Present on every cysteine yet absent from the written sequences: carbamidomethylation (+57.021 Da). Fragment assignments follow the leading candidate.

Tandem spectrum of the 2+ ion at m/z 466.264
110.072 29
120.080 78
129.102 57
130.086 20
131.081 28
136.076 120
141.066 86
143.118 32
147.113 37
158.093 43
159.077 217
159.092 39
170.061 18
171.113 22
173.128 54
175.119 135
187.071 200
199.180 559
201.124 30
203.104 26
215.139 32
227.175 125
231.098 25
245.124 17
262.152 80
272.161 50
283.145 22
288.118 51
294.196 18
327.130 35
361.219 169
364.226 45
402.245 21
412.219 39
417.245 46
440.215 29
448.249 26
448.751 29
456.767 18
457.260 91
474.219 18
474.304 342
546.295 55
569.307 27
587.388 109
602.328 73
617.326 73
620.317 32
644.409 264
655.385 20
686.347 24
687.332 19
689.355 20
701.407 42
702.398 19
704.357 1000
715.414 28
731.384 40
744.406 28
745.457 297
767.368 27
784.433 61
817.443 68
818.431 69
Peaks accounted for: 175.119 y1, 262.152 y2, 361.219 y3, 474.304 y4, 587.388 y5, 294.196 y5 2+, 644.409 y6, 745.457 y7, 187.071 b2, 288.118 b3, 158.093 y1-NH3, 245.124 y2-NH3, 364.226 y7-H2O 2+, 327.130 b4-H2O, 440.215 b5-H2O, 159.077 a2, 457.260 precursor-H2O 2+, 272.161 TGL internal
Leading candidate: GETGLLVSR (secure, 99%)
Modifications: none
Chemical formula: C39H70N12O14
Monoisotopic mass: 930.5134 Da
Matched intensity: 39%
Backbone bonds with an ion: 7 of 8

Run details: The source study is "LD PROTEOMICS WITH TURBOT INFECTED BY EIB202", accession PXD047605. Derived from Scophthalmus maximus. Conditions of this sample: material: liver lipid droplets; time: 48 hours post-injection; treatment: PBS injection (control). Proteins were proteolysed with trypsin. Instrument: Q Exactive HF; fragmentation: HCD.